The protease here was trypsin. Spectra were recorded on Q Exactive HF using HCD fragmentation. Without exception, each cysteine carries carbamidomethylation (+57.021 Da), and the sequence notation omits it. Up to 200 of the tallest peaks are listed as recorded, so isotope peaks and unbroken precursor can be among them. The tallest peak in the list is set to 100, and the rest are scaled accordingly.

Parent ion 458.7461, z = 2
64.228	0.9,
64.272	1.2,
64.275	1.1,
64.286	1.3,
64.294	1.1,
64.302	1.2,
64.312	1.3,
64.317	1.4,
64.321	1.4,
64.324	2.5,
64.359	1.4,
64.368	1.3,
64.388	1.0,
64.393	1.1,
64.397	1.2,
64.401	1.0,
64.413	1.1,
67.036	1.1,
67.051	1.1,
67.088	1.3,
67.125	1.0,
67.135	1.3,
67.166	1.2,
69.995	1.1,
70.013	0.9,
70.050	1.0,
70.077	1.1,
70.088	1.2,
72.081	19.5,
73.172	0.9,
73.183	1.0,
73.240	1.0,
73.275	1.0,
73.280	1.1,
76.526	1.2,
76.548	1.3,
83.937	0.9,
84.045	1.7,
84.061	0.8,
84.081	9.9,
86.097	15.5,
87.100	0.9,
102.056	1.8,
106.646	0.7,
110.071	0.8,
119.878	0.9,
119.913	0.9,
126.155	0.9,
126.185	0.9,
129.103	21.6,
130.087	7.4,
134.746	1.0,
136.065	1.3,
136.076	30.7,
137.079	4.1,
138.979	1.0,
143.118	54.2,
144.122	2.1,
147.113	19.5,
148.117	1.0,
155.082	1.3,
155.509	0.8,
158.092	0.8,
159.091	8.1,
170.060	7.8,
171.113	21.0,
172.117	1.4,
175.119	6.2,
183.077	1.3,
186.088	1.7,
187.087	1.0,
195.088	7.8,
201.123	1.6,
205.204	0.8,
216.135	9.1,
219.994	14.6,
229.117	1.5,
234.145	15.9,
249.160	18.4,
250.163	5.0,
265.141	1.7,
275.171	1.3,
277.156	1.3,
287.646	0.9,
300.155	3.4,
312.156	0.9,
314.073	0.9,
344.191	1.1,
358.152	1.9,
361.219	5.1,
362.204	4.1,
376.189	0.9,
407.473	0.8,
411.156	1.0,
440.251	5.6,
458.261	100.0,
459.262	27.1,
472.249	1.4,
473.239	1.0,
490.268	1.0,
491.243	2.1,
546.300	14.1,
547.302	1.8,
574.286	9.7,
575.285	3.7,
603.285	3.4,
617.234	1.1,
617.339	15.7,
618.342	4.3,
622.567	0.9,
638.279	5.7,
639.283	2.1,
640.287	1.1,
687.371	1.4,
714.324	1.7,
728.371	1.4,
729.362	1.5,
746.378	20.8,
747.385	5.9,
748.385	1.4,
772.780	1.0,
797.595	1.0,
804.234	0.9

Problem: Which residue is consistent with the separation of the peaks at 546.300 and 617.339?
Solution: The interval measures 71.039 and matches alanine (A), residue mass 71.037.

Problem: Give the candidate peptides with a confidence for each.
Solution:
  AVEAGQSVR (high, 98%)

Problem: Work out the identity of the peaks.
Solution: [(175.12, "y1 +R"), (361.22, "y3 +SV"), (546.30, "y5 +GQ"), (617.34, "y6 +A"), (746.38, "y7 +E"), (171.11, "b2 +AV"), (300.16, "b3 +E"), (158.09, "y1-NH3"), (344.19, "y3-NH3"), (472.25, "y4-NH3"), (265.14, "y5-NH3²⁺"), (728.37, "y7-H2O"), (143.12, "a2"), (72.08, "immonium V"), (84.05, "immonium E-H2O"), (102.06, "immonium E"), (144.12, "a2 iso1"), (172.12, "b2 iso1"), (547.30, "y5 iso1"), (618.34, "y6 iso1"), (747.39, "y7 iso1"), (748.39, "y7 iso2")]

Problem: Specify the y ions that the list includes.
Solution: y1, y3, y5, y6 and y7.

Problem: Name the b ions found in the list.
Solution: b2 and b3.

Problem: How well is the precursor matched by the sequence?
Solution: Theory gives m/z 458.7460; the error is then +0.3 ppm.